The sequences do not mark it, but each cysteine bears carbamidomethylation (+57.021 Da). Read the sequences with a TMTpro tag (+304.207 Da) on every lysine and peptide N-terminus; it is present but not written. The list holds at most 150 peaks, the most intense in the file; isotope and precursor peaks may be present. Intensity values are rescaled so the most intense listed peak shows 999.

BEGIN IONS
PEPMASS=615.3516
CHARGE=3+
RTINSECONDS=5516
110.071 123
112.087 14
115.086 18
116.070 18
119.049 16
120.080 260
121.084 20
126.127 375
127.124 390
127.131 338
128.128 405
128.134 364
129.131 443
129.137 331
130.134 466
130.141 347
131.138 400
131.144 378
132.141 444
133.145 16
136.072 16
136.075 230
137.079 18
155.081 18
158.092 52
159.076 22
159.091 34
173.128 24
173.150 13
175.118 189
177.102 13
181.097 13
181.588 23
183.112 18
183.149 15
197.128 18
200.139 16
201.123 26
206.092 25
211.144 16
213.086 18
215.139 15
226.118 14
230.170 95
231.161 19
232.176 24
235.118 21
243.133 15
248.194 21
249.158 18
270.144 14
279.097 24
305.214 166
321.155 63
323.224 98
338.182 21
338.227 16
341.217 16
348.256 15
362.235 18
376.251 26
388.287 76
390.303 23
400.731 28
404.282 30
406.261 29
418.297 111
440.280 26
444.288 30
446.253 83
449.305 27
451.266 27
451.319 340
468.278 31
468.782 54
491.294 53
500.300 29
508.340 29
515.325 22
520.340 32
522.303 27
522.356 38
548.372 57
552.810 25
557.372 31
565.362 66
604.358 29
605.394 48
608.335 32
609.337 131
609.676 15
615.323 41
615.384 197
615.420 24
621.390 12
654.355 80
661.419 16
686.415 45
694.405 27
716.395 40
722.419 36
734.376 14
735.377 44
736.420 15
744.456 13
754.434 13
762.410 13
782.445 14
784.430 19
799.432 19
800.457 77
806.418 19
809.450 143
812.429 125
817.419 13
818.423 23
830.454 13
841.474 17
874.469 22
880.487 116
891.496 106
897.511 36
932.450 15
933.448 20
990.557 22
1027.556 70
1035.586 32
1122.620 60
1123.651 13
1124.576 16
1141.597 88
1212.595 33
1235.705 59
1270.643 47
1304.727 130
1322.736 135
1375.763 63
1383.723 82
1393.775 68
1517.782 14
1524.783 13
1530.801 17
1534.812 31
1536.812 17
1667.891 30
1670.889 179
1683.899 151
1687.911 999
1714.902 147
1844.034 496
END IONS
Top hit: RLENFASLSALYR (confident)
Modified residues: only the fixed ones
Chemical formula: C77[13C]7H135N21[15N]2O23
Calculated mass: 1843.0277 Da
Mass error: +2.9 ppm
Backbone bonds with an ion: 12 of 12
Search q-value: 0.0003
Protein: Acyl-coenzyme A diphosphatase NUDT19 (Nudt19, P11930)
Location: 245-257
Protein's organism: Mus musculus
Measured neutral mass: 1843.033 Da
Order not shown by the fragments: none
Marked peaks: y1 at 175.118, y2 at 338.182, y3 at 451.266, y4 at 522.303, y5 at 609.337, y6 at 722.419, y7 at 809.450, y8 at 880.487, y9 at 1027.556, y10 at 1141.597, y11 at 1270.643, y12 at 1383.723, b1^2 at 231.161, b6 at 1035.586, b7 at 1122.620, b8 at 1235.705, b9 at 1322.736, b10 at 1393.775, y1-17 at 158.092, y2-17 at 321.155, y10-17 at 1124.576, b2-17 at 557.372, b3-17 at 686.415, b4-17 at 800.457, b4-17^2 at 400.731, b7-18^2 at 552.810, b9-18 at 1304.727, b10-18 at 1375.763, precursor at 1844.034, Imm-R-17 at 112.087, Imm-F at 120.080, Imm-Y at 136.075, tag ion at 305.214, reporter ion at 126.127, reporter ion at 127.124, reporter ion at 127.131, reporter ion at 128.128, reporter ion at 128.134, reporter ion at 129.131, reporter ion at 129.137, reporter ion at 130.134, reporter ion at 130.141, reporter ion at 131.138, reporter ion at 131.144, reporter ion at 132.141, reporter ion at 133.145, Imm-F 13C at 121.084, Imm-Y 13C at 137.079

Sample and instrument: The sample material stems from Mus musculus. The sample: material: chondrocytes; extract: total protein (unenriched); fraction: 03. Proteins were proteolysed with trypsin. The mass spectrometer used for acquisition was Orbitrap Fusion Lumos.